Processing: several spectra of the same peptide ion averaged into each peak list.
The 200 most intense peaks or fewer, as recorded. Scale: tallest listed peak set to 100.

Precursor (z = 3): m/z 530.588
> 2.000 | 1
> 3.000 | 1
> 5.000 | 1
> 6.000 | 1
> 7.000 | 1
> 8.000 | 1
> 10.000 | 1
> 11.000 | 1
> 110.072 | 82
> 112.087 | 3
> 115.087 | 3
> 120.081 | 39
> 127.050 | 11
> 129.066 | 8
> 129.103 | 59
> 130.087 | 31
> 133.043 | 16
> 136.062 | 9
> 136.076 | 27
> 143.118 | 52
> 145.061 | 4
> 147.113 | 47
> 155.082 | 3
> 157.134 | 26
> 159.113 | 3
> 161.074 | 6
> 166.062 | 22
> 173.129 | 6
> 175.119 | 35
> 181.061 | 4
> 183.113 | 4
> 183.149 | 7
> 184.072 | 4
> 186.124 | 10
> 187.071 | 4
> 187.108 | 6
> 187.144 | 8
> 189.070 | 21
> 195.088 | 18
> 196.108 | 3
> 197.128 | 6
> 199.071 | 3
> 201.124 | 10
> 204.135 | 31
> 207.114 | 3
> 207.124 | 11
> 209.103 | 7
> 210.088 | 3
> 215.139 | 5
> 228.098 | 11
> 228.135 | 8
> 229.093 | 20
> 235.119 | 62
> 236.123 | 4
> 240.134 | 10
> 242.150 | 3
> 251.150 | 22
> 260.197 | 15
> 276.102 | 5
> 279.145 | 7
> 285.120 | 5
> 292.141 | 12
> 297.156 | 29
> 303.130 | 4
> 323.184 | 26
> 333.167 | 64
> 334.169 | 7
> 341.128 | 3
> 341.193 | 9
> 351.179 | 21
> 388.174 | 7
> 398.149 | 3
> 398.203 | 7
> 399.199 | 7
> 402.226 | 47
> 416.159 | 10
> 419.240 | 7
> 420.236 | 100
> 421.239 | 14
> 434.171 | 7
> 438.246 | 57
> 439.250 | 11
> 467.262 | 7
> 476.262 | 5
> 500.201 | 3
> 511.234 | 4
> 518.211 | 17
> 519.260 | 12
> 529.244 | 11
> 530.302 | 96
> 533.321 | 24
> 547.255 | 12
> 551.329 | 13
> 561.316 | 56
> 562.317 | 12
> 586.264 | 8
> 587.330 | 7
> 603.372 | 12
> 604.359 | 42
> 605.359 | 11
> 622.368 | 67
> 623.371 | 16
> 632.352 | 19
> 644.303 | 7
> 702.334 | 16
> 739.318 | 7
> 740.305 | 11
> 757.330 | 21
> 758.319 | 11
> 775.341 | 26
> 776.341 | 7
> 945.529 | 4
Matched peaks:
| m/z | ion |
|---|---|
| 147.113 | y1 +K |
| 204.135 | y2 +G |
| 518.211 | y4 +PH[+79.9663] |
| 702.334 | y6 +AI |
| 189.070 | b2 +MG |
| 276.102 | b3 +S |
| 434.171 | b5 +TG |
| 547.255 | b6 +I |
| 775.341 | b9 +GNG |
| 129.103 | y1-H2O |
| 130.087 | y1-NH3 |
| 186.124 | y2-H2O |
| 187.108 | y2-NH3 |
| 500.201 | y4-H2O |
| 416.159 | b5-H2O |
| 586.264 | b7-H2O |
| 757.330 | b9-H2O |
| 758.319 | b9-NH3 |
| 161.074 | a2 |
| 519.260 | a6 |
| 228.135 | internal-GIG |
| 229.093 | internal-GNG |
| 242.150 | internal-GIA |
| 303.130 | internal-GSTG |
| 110.072 | Imm-H |
| 776.341 | b9 isotope |
Top hit: MGSTGIGNGIAIPH[+79.9663]GK (secure)
Modified residues: phosphorylation on H14
Calculated monoisotopic mass: 1588.7433 Da
Source protein: Nitrogen regulatory protein (ptsN, P69829)

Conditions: Sample from Escherichia coli. Fragmented using HCD.